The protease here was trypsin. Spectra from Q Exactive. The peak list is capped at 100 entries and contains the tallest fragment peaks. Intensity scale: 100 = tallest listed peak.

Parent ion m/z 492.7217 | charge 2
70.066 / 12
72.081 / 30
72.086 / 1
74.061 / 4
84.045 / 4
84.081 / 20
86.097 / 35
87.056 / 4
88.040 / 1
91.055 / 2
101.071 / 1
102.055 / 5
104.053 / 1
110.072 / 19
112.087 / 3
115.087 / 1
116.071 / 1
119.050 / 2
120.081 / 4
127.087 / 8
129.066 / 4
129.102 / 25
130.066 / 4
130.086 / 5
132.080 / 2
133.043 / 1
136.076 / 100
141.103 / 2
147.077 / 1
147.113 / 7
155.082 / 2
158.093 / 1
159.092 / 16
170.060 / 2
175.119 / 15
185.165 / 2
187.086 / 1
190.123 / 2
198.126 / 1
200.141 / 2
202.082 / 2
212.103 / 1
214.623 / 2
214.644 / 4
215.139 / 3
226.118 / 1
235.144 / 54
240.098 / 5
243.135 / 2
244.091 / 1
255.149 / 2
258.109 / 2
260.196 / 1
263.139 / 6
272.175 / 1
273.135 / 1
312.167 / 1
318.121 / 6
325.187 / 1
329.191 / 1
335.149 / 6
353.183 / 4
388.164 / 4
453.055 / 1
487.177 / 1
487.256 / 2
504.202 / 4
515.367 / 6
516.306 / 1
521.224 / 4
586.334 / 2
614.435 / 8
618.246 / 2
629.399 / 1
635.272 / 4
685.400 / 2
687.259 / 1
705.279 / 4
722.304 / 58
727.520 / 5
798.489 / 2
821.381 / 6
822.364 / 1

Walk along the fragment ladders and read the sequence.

Given a precursor m/z of 492.7217 and a charge of 2+, the neutral mass equals 983.429 Da.

Series: y; read from: C-terminus; start: water plus a proton (19.018):
y1 175.119: +156.101 = R
y2 335.149: +160.030 = C(+57.02)
y3 521.224: +186.075 = W
y4 635.272: +114.048 = N
y5 722.304: +87.032 = S
y6 821.381: +99.077 = V
MH+ exceeds the last y ion by 163.06, corresponding to Y

This spectrum was matched to YVSNWC(cam)R, which has a computed mass of 983.428 Da.

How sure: 99%
Fragment ions: 72.081 Imm-V; 87.056 Imm-N; 112.087 Imm-R-NH3; 133.043 Imm-C(cam); 136.076 Imm-Y; 158.093 y1-NH3; 159.092 Imm-W; 175.119 y1; 202.082 internal-SN; 235.144 a2; 263.139 b2; 318.121 y2-NH3; 335.149 y2; 388.164 internal-SNW; 504.202 y3-NH3; 521.224 y3; 618.246 y4-NH3; 635.272 y4; 705.279 y5-NH3; 722.304 y5; 821.381 y6